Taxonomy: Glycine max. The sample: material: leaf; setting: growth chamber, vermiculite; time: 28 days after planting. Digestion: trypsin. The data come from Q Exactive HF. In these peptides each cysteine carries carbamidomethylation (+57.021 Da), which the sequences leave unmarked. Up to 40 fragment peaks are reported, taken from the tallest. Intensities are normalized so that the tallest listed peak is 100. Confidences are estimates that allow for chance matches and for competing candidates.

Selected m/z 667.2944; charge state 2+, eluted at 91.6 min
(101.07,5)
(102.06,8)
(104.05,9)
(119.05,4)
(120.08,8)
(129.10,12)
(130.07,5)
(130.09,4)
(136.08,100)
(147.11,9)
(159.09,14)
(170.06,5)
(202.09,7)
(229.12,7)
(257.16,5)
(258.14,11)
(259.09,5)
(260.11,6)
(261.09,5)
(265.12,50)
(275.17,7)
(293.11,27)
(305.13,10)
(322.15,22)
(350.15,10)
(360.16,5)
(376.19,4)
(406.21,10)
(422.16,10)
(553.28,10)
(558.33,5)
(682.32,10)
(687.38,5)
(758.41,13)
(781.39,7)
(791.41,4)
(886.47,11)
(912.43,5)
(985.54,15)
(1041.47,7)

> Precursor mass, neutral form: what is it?
1332.574 Da, the result of (m/z minus 1.00728) times 2.

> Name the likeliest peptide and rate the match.
YEEMVEFMQK (prob. 0.99)

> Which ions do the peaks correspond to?
immonium Y (136.08) | a2 (265.12) | b2 (293.11) | y1-H2O (129.10) | y2-NH3 (258.14) | y4 (553.28) | b3 (422.16) | y5 (682.32) | y3 (406.21) | y1 (147.11) | immonium M (104.05) | immonium E (102.06) | immonium F (120.08) | y2 (275.17) | internal-VE (229.12) | y6 (781.39) | y8 (1041.47) | internal-MQ (260.11) | immonium Q (101.07) | y2-H2O (257.16) | internal-EE (259.09) | internal-EMV (360.16) | y7 (912.43) | internal-EM (261.09) | y1-NH3 (130.09) | internal-VEF (376.19)
Probably mixed in: WYVQAELVNGR [z=2] - b2 (350.15) | y5 (558.33) | y6 (687.38) | y7 (758.41) | y8 (886.47) | y9 (985.54)